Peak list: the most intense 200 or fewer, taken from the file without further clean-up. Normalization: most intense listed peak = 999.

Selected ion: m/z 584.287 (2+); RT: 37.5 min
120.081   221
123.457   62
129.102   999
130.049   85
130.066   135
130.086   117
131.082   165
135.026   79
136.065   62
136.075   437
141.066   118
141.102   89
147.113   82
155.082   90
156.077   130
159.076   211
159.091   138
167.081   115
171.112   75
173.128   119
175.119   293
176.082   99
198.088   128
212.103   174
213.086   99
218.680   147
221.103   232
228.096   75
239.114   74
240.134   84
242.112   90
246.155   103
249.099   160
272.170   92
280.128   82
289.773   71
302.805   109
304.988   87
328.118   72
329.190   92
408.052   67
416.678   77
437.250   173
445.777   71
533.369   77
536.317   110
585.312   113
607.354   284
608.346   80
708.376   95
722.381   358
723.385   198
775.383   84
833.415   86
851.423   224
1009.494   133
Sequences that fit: {"ASGTEDAVRVY": 0.99}
PTMs: none; Molecular formula: C49H78N14O19; Calculated monoisotopic mass: 1166.5568 Da; Matched intensity: 32%; Bonds covered: 6 of 10; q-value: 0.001; Peptide ends: one end was not made by the enzyme; Stretches of unproven order: A1-S2, G3-T4, R9-Y11
Ion assignments:
ion	m/z
a2	131.082
imm Y	136.075
b2-H2O	141.066
b2	159.076
b3-H2O	198.088
y3	437.250
y4	536.317
y5	607.354
y6	722.381
y6 M+1	723.385
y7-H2O	833.415
y7	851.423
y9	1009.494

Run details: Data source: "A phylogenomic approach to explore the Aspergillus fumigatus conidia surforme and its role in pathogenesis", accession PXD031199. Conditions of this sample: material: conidial surface peptides (trypsin shaving); medium: potato dextrose agar. Proteolysis was carried out with trypsin. Data were collected on Q Exactive HF.